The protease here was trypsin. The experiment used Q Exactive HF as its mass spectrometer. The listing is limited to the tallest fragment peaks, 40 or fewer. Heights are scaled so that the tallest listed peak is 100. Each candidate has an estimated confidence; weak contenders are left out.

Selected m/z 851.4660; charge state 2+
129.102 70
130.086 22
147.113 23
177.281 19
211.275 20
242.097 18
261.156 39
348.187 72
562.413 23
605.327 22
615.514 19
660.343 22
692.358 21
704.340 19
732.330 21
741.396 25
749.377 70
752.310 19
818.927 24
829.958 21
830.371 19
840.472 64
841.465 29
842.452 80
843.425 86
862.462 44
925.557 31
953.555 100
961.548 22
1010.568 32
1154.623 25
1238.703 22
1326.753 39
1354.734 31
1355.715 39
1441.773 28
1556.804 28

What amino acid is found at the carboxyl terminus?
Lysine, symbol K.

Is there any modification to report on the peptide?
Negative.

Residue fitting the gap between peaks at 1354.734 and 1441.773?
Between the peaks lies a gap of 87.039, matching serine (S), for which the residue mass is 87.032.

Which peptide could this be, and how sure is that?
TRNLGAGAVIGSGTVSNK
Match confidence: high

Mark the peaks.
129.10 (y1-H2O), 130.09 (y1-NH3), 147.11 (y1), 261.16 (y2), 348.19 (y3), 605.33 (y6), 692.36 (y7), 741.40 (b8), 749.38 (y8), 840.47 (b9), 842.45 (precursor-H2O^2+), 862.46 (y9), 925.56 (a10), 953.56 (b10), 1010.57 (b11), 1154.62 (b13), 1326.75 (a15), 1354.73 (b15), 1441.77 (b16)

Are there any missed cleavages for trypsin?
1: after R2.

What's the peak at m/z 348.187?
Identity of m/z 348.187: y3 - the last 3 residues (SNK), charge 1+.

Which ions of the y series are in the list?
y1, y2, y3, y6, y7, y8 and y9.